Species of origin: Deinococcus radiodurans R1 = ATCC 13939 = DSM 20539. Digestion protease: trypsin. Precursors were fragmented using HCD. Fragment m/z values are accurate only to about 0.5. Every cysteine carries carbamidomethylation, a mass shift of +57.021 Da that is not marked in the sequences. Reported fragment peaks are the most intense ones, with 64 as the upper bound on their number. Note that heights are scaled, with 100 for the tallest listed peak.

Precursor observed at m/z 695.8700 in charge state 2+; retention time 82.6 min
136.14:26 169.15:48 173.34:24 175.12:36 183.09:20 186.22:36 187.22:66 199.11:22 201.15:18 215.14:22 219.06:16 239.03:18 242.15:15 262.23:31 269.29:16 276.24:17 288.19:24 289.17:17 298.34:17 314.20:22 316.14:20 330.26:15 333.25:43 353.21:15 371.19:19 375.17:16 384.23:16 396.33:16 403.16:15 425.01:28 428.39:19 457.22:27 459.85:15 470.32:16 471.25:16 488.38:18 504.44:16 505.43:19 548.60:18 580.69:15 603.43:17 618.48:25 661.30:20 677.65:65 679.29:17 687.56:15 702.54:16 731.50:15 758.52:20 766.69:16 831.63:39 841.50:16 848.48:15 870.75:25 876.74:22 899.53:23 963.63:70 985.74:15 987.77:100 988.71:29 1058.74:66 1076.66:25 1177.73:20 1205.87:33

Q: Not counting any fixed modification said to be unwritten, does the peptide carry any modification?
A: No reportable modification.

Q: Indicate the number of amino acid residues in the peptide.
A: Residues: 13.

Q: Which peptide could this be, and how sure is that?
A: {"GQFAGVEVVLESR": "very strong"}

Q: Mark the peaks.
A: {"175.12": "y1", "262.23": "y2", "504.44": "y4", "603.43": "y5", "702.54": "y6", "831.63": "y7", "987.77": "y9", "1058.74": "y10", "1205.87": "y11", "186.22": "b2", "333.25": "b3", "169.15": "b2-17", "988.71": "y9 isotope"}